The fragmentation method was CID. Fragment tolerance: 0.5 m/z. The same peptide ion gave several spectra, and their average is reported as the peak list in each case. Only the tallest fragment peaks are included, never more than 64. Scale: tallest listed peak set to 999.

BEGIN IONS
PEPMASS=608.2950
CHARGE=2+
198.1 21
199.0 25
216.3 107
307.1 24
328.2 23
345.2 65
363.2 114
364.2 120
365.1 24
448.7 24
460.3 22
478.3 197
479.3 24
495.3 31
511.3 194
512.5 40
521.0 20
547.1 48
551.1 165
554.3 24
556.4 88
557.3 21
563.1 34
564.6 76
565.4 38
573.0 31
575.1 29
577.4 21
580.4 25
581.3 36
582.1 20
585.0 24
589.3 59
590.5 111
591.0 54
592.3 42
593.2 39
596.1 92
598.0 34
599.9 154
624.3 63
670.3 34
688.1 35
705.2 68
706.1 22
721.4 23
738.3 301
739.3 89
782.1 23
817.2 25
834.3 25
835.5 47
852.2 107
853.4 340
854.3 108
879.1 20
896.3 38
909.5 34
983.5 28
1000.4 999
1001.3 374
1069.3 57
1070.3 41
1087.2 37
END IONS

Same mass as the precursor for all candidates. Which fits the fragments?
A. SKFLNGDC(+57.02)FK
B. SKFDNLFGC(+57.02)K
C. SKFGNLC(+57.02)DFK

Choice B (SKFDNLFGC(+57.02)K).

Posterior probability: 99%
Interpreted peaks: 307.1 is y2 | 364.2 is y3 | 511.3 is y4 | 624.3 is y5 | 738.3 is y6 | 853.4 is y7 | 1000.4 is y8 | 216.3 is b2 | 363.2 is b3 | 478.3 is b4 | 592.3 is b5 | 705.2 is b6 | 852.2 is b7 | 909.5 is b8 | 721.4 is y6-NH3 | 983.5 is y8-NH3 | 198.1 is b2-H2O | 199.0 is b2-NH3 | 345.2 is b3-H2O | 460.3 is b4-H2O | 365.1 is y3 isotope | 479.3 is b4 isotope | 706.1 is b6 isotope | 739.3 is y6 isotope | 854.3 is y7 isotope | 1001.3 is y8 isotope